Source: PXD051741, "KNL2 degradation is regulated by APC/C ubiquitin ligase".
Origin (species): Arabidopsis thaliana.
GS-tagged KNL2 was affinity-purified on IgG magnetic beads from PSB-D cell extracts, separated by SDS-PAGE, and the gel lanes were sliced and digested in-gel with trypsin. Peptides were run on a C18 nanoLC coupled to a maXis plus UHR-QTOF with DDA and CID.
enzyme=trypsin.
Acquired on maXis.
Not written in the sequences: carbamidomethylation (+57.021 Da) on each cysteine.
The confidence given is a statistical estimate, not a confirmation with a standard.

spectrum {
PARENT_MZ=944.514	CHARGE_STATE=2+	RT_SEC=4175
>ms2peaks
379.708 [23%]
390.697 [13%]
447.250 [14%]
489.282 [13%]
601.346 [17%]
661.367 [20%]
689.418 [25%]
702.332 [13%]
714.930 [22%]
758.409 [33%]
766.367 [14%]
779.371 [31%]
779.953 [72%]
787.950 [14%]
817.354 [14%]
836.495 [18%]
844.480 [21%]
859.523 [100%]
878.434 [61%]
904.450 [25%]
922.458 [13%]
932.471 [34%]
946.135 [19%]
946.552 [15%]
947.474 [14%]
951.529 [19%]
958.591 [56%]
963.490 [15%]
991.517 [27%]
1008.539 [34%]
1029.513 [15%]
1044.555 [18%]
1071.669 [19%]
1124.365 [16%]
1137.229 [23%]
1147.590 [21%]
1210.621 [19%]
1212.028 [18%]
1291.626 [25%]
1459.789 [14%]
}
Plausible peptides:
- LDSLDDSALVGLSTQLLK [90%]
Mods: none
Formula: C82H142N20O30
Calculated monoisotopic mass: 1887.0201 Da
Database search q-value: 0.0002
Neutral mass: 1887.013 Da
Order not shown by the fragments: L1-L4, D5-A8, G11-L12, S13-K18
Interpreted peaks: 689.42 is y6 | 817.35 is b8 | 859.52 is y8 | 958.59 is y9 | 1029.51 is b10 | 1071.67 is y10 | 1459.79 is y14